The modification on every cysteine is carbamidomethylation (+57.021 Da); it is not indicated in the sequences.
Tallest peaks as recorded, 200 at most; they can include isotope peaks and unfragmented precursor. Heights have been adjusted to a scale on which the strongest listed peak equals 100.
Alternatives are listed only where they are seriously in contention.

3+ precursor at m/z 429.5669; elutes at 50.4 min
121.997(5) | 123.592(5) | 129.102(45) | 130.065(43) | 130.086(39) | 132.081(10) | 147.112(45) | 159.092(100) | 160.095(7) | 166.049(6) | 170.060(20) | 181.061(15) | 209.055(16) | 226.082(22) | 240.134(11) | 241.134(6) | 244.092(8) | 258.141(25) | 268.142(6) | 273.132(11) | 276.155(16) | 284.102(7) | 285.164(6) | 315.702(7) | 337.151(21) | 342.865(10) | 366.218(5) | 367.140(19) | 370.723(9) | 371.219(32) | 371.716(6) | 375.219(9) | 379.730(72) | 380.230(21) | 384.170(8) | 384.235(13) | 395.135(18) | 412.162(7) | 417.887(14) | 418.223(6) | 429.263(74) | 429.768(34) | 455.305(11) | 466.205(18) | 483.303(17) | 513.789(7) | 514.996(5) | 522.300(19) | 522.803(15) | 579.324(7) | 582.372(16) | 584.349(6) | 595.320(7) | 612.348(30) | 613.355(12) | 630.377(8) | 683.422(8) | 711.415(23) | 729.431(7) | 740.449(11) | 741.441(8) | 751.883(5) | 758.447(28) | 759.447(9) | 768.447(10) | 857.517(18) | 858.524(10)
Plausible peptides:
1. ENWVQRVVEK (almost certain, 99%)
PTMs: none
Monoisotopic mass: 1285.6779 Da
Share of listed intensity explained: 53%
Bonds covered: 8 of 9
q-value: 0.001
Protein match: Interleukin-8 (CXCL8, P10145)
Location: 82-91
Protein's organism: Homo sapiens
Precursor neutral mass: 1285.679 Da
Peak annotations:
* 147.112 = y1
* 276.155 = y2
* 375.219 = y3
* 315.702 = y5(2+)
* 758.447 = y6
* 379.730 = y6(2+)
* 857.517 = y7
* 522.300 = y8(2+)
* 579.324 = y9(2+)
* 244.092 = b2
* 129.102 = y1-18
* 130.086 = y1-17
* 258.141 = y2-18
* 740.449 = y6-18
* 370.723 = y6-18(2+)
* 371.219 = y6-17(2+)
* 513.789 = y8-17(2+)
* 226.082 = b2-18
* 412.162 = b3-18
* 285.164 = internal-QR
* 384.235 = internal-VQR
* 483.303 = internal-VQRV
* 159.092 = imm(W)
* 160.095 = imm(W) 13C
* 380.230 = y6(2+) 13C
* 522.803 = y8(2+) 13C
* 759.447 = y6 13C
* 858.524 = y7 13C

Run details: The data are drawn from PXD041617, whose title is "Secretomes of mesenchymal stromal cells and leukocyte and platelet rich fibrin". Sample from Homo sapiens. Experimental condition: material: L-PRF conditioned medium; extract: conditioned medium, 3 kDa ultrafiltration. Proteins were proteolysed with trypsin. The instrument in this experiment was LTQ Orbitrap Elite; ions were fragmented by HCD.